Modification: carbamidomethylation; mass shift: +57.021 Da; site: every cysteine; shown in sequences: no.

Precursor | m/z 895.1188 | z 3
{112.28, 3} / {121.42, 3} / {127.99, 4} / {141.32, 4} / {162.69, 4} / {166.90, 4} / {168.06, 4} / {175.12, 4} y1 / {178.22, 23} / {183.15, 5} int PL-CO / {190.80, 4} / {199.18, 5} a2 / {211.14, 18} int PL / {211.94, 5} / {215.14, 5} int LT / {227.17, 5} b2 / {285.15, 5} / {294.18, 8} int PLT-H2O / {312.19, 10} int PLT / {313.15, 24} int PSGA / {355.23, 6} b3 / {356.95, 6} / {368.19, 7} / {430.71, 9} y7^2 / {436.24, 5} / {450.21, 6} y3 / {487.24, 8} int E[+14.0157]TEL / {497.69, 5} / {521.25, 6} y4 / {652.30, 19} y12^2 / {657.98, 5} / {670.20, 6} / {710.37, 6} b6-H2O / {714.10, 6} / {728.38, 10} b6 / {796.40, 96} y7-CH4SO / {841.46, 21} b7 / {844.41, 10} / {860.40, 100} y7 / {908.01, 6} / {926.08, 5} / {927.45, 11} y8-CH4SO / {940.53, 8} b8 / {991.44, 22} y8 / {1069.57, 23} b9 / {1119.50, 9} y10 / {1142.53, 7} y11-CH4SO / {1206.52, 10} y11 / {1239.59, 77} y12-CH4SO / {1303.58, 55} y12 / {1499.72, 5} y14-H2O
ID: LLQE[+14.0157]TELVEPLTPSGAMPNQAQM[+15.9949]R, toss-up, 45% / LLQETE[+14.0157]LVEPLTPSGAMPNQAQM[+15.9949]R, toss-up, 45%
Protein: Receptor tyrosine-protein kinase erbB-2 (ERBB2, P04626); Residues: 690-713; Precursor neutral mass: 2682.335 Da

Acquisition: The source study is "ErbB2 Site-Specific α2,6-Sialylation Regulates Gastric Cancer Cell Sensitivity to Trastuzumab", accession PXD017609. The biological source of the sample is Homo sapiens. Sample conditions: material: ErbB2 immunoprecipitate, gel band. Proteins were subjected to digestion with trypsin. Instrument used: Orbitrap Fusion. Fragmentation used: HCD.